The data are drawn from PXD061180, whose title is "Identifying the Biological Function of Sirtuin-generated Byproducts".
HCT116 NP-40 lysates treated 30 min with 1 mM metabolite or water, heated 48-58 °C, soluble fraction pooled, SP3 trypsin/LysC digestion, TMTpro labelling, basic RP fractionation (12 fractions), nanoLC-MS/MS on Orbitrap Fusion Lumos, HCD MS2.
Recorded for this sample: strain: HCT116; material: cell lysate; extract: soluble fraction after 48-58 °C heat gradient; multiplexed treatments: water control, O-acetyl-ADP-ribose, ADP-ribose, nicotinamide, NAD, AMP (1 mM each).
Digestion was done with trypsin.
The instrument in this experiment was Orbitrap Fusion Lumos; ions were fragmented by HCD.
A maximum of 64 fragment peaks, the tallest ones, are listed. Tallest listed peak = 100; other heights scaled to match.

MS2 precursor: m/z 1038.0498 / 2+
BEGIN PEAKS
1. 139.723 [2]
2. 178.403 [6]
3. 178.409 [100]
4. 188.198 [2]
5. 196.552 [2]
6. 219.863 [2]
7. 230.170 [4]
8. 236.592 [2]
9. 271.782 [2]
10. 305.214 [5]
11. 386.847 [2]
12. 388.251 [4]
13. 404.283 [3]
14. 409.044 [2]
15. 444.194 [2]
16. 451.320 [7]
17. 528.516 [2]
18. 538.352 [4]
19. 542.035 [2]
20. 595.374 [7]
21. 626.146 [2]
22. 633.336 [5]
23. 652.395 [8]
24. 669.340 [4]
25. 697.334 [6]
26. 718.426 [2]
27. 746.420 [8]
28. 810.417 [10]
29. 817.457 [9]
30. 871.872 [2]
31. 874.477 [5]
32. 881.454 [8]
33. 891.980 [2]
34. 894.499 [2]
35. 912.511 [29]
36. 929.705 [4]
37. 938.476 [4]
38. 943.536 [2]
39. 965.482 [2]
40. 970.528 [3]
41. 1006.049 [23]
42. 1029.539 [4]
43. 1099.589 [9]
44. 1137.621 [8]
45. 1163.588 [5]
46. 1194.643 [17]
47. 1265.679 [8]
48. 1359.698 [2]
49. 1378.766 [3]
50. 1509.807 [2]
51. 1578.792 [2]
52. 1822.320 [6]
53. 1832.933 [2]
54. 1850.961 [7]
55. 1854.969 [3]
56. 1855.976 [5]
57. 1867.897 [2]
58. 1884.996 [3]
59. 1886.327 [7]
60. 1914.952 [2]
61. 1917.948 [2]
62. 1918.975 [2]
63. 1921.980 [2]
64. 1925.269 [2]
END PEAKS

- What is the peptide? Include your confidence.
  (+304.21)-M(+15.99)NMLAGPQPYGGSK(+304.21) - strong, 95%

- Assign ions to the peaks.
  305.214 intact tag, 451.320 y1, 538.352 y2, 595.374 y3, 633.336 b3-CH4SO, 652.395 y4, 669.340 a3, 697.334 b3, 746.420 b4-CH4SO, 810.417 b4, 817.457 b5-CH4SO, 874.477 b6-CH4SO, 881.454 b5, 894.499 y6-H2O, 912.511 y6, 938.476 b6, 1006.049 precursor-CH4SO++, 1029.539 precursor-NH3++, 1099.589 b8-CH4SO, 1137.621 y8, 1163.588 b8, 1194.643 y9, 1265.679 y10, 1359.698 b10-CH4SO, 1378.766 y11, 1509.807 y12

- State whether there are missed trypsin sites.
  None were missed.